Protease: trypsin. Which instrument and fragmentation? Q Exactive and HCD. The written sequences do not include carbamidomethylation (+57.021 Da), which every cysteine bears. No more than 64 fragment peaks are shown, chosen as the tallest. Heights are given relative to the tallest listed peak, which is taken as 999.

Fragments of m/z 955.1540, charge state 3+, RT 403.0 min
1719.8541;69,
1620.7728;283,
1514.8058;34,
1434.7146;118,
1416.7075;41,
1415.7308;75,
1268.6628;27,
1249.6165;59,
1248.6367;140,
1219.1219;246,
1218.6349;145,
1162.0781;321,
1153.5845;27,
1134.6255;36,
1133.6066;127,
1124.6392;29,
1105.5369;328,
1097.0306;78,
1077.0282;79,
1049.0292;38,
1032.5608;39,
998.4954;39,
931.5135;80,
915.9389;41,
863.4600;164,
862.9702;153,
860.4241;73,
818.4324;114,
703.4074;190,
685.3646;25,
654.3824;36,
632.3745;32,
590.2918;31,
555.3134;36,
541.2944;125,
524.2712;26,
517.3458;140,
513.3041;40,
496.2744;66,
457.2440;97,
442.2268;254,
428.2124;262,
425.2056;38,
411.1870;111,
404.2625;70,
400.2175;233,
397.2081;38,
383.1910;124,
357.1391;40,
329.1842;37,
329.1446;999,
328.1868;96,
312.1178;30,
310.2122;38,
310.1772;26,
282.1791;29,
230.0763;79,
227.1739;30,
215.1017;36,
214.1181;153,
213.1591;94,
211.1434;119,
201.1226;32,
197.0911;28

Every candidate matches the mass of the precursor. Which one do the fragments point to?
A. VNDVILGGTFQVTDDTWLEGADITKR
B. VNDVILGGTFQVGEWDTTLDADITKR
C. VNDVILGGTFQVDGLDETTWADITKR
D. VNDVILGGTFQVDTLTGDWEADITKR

Answer: B, VNDVILGGTFQVGEWDTTLDADITKR.

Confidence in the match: 0.99
Assigned peaks: {"197.0911": "b2-NH3", "213.1591": "internal VI", "214.1181": "b2", "215.1017": "internal DV", "227.1739": "internal IL", "230.0763": "internal ND", "312.1178": "b3-NH3", "328.1868": "internal DVI", "329.1446": "b3", "400.2175": "a4", "404.2625": "y3", "411.1870": "b4-NH3", "428.2124": "b4", "442.2268": "internal NDVI", "513.3041": "a5", "517.3458": "y4", "524.2712": "b5-NH3", "541.2944": "b5", "632.3745": "y5", "654.3824": "b6", "703.4074": "y6", "818.4324": "y7", "860.4241": "y15^2", "915.9389": "y16-NH3^2", "931.5135": "y8", "1032.5608": "y9", "1077.0282": "y19^2", "1097.0306": "y20-NH3^2", "1105.5369": "y20^2", "1133.6066": "y10", "1153.5845": "y21-NH3^2", "1162.0781": "y21^2", "1218.6349": "y22^2", "1248.6367": "y11", "1416.7075": "y12-H2O", "1434.7146": "y12", "1620.7728": "y14", "1719.8541": "y15"}